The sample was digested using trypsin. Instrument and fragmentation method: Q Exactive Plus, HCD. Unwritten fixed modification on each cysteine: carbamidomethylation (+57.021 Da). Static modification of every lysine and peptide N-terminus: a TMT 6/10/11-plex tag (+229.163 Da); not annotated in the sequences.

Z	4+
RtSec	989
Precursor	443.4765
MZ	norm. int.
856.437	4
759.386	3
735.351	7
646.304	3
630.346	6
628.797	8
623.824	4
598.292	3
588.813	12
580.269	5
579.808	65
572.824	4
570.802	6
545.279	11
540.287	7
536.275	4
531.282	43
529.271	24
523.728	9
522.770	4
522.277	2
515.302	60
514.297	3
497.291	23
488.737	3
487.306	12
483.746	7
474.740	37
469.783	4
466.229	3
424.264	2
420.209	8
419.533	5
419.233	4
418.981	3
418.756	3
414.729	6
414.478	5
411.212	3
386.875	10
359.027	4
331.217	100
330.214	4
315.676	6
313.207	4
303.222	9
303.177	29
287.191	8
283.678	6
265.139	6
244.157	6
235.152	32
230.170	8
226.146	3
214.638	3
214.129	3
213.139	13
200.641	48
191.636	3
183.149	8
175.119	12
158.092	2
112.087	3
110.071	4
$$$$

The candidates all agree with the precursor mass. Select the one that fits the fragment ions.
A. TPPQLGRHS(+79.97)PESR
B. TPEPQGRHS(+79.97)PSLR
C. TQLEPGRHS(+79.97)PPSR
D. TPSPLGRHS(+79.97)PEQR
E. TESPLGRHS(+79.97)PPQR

TPSPLGRHS(+79.97)PEQR (D).

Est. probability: 99%
Assignments:
ion	m/z
imm. H	110.071
imm. R-NH3	112.087
y1-NH3	158.092
y1	175.119
internal GR	214.129
whole tag	230.170
y4^2	265.139
y2	303.177
a1	303.222
b1	331.217
precursor-H3PO4^4	418.981
precursor-H3PO4^4+i	419.233
y10^3	419.533
internal PLGR	424.264
b7^2	469.783
y8-H3PO4^2	474.740
a3	487.306
b3-H2O	497.291
b3	515.302
y8^2	523.728
y4	529.271
y9-H3PO4^2	531.282
b9-H3PO4^2	572.824
y10-H3PO4^2	579.808
y9^2	580.269
y5-H3PO4	598.292
y10^2	628.797
y6-H3PO4	735.351